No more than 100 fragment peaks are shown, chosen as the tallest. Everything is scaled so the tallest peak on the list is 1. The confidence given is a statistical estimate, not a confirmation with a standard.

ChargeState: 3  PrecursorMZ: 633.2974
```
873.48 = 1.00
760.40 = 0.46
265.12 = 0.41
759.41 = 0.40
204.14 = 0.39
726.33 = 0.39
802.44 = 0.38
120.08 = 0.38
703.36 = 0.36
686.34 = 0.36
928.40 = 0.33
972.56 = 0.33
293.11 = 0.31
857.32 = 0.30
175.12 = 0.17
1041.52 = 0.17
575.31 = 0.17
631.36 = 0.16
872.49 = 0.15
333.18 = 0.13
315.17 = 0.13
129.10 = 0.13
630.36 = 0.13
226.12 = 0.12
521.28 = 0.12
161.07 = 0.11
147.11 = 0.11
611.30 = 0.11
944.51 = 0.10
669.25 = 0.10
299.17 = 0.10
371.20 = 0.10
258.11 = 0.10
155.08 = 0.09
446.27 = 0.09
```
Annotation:
y1: 147.11
y2: 204.14
y3: 333.18
y4: 446.27
y5: 575.31
y6: 703.36
y7: 802.44
y8: 873.48
y9: 944.51
y10 2+: 521.28
b8: 857.32
y1-H2O: 129.10
y3-H2O: 315.17
y6-NH3: 686.34
a2: 161.07
QE internal: 258.11
AVQ internal: 299.17
QEL internal: 371.20
imm. F: 120.08
Top hit: GMFGM[+15.9949]TTDPAAVQELEGK
How sure: possible
Alternative assignments: GM[+15.9949]FGMTTDPAAVQELEGK [possible]
Measured neutral mass: 1896.870 Da

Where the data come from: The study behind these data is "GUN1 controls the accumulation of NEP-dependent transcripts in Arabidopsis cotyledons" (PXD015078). The specimen is from Arabidopsis thaliana. Sample conditions: strain: Col-0; genotype: wild type; material: seedlings (cotyledons); treatment: lincomycin; time: 6 days after sowing; extract: soluble protein fraction. enzyme=trypsin. MS instrument: Q Exactive.